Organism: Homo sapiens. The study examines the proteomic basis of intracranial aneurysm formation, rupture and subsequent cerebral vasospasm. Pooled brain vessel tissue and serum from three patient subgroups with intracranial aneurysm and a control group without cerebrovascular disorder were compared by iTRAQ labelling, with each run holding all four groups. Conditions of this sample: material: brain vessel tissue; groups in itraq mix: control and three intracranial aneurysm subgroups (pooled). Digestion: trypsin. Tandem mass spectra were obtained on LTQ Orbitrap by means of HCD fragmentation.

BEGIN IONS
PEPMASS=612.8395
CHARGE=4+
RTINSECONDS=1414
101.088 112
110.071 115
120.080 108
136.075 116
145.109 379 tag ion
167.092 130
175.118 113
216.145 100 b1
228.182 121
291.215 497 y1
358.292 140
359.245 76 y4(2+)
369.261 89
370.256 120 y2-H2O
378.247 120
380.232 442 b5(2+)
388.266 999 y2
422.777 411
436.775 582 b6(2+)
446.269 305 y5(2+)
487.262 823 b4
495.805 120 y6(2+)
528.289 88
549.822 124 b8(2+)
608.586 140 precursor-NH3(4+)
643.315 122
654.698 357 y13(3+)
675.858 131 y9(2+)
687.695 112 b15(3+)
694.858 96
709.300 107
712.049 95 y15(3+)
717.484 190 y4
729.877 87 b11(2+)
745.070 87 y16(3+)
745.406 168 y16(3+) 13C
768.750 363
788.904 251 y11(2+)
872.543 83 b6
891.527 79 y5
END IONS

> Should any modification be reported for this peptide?
Yes, it has an iTRAQ 4-plex tag on the N-terminus, an iTRAQ 4-plex tag on K5, carbamidomethylation on C9, propionamide on C13, an iTRAQ 4-plex tag on K15 and an iTRAQ 4-plex tag on K17.

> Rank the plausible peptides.
(+144.10)-AVGDK(+144.10)LPEC(+57.02)EAVC(+71.04)GK(+144.10)PK(+144.10) - probable, 90%

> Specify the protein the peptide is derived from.
Haptoglobin (HP, P00738), residues 137 to 153 (other genes whose proteins hold it: 1).